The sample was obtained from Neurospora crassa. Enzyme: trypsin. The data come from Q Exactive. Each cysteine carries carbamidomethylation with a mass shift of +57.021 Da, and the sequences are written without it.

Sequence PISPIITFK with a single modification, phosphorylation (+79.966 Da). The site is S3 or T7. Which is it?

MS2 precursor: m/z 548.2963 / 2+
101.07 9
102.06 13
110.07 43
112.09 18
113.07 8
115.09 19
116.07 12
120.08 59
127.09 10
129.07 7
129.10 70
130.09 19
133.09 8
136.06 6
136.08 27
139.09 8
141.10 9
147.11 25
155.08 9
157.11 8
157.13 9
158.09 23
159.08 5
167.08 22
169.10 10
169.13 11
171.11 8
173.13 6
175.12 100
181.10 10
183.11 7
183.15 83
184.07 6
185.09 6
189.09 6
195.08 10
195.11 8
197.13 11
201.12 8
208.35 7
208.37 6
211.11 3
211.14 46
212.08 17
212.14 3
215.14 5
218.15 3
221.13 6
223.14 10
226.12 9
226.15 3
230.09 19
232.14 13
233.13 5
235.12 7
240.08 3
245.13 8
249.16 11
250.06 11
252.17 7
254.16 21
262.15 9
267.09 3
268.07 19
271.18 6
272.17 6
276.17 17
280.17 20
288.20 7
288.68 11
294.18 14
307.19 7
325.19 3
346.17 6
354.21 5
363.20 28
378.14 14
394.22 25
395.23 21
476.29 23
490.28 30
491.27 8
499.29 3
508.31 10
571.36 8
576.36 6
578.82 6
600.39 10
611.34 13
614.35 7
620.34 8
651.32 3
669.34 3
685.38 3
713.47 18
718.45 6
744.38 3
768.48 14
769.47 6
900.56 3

It sits on S3: PIS[Phospho]PIITFK. S3 fits b3 at 378.14 and y6 at 718.45; the alternative, T7, fails to.

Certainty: firm
Peak labels: [(120.08, "imm F"), (129.10, "y1-H2O"), (130.09, "y1-NH3"), (147.11, "y1"), (183.15, "a2"), (211.14, "b2"), (276.17, "y2-H2O"), (280.17, "b3-H3PO4"), (294.18, "y2"), (378.14, "b3"), (395.23, "y3"), (508.31, "y4"), (718.45, "y6"), (900.56, "y8-H3PO4")]